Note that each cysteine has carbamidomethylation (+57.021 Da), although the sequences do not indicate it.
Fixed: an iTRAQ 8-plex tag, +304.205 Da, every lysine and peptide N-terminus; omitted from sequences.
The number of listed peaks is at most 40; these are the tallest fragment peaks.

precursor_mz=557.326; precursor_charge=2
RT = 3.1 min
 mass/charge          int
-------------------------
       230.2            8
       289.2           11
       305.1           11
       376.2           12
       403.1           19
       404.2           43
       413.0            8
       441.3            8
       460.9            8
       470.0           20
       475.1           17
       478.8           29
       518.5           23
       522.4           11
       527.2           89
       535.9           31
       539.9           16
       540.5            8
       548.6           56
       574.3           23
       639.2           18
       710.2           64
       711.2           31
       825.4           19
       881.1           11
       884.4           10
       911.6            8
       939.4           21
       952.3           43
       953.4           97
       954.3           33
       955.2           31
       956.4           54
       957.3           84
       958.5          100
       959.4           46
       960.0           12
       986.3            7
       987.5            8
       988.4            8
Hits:
1) VAVHNGGR (prob. 99%)
Mods: only the fixed ones
Theoretical neutral mass: 1112.6357 Da
Matched intensity: 28%
Cleavages seen: 6 of 7
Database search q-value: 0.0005
Source protein: Large ribosomal subunit protein uL6A (RPL9A, P05738)
Protein positions: 55-62
Organism: Saccharomyces cerevisiae
Precursor neutral mass: 1112.637 Da
Peak annotations: 289.2 -> y3 +GGR, 403.1 -> y4 +N, 539.9 -> y5 +H, 639.2 -> y6 +V, 710.2 -> y7 +A, 404.2 -> b1 +V, 475.1 -> b2 +A, 574.3 -> b3 +V, 825.4 -> b5 +HN, 939.4 -> b7 +GG, 376.2 -> a1, 911.6 -> a7, 548.6 -> precursor-H2O++

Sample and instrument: The sample was sourced from Saccharomyces cerevisiae. Proteolysis: trypsin. Fragmentation by CID. Fragments were measured at unit resolution, so match them within 0.5 m/z.